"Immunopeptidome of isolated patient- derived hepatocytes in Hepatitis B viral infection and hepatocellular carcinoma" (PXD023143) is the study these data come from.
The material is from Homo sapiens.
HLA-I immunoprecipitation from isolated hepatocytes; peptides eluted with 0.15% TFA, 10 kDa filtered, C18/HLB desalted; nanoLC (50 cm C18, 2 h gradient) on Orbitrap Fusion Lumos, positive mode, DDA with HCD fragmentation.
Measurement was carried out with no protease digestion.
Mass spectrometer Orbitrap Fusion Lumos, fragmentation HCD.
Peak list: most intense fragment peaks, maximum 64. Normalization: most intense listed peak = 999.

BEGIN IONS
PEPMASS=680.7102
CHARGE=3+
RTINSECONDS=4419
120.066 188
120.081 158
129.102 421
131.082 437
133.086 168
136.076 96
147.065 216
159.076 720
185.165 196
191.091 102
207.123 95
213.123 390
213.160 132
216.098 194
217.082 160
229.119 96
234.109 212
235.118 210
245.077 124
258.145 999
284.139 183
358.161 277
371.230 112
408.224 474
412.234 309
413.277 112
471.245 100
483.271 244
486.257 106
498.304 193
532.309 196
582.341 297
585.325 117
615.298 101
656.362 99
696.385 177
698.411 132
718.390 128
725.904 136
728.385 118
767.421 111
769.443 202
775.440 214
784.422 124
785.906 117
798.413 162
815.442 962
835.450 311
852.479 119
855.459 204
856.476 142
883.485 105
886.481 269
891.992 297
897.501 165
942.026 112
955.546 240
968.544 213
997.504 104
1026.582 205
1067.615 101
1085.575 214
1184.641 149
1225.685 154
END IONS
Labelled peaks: 120.066 = y1, 131.082 = a2, 159.076 = b2, 185.165 = internal VL-CO, 213.160 = internal VL, 216.098 = y2-H2O, 217.082 = y2-NH3, 229.119 = internal LD, 234.109 = y2, 245.077 = internal DE, 258.145 = b3, 284.139 = internal PW, 358.161 = internal LDE, 371.230 = b4, 408.224 = y7++, 412.234 = internal PWK, 471.245 = internal LDEL, 483.271 = internal APWK, 486.257 = b5, 532.309 = y5, 582.341 = internal PWKAV, 615.298 = b6, 696.385 = internal PWKAVN, 718.390 = y6, 728.385 = b7, 798.413 = y7-NH3, 815.442 = y7, 835.450 = y15++, 856.476 = b8, 883.485 = y16-NH3++, 886.481 = y8, 891.992 = y16++, 955.546 = b9, 997.504 = y9-NH3, 1026.582 = b10, 1085.575 = y10, 1184.641 = y11, 1225.685 = b12
Hits:
1. SAVLDELKVAQAPWKAVNT: 99%
PTMs: none
Chemical formula: C92H150N24O28
Error: +1.8 ppm
Intensity explained: 69%
Bonds covered: 15 of 18
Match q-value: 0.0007
Organism: Homo sapiens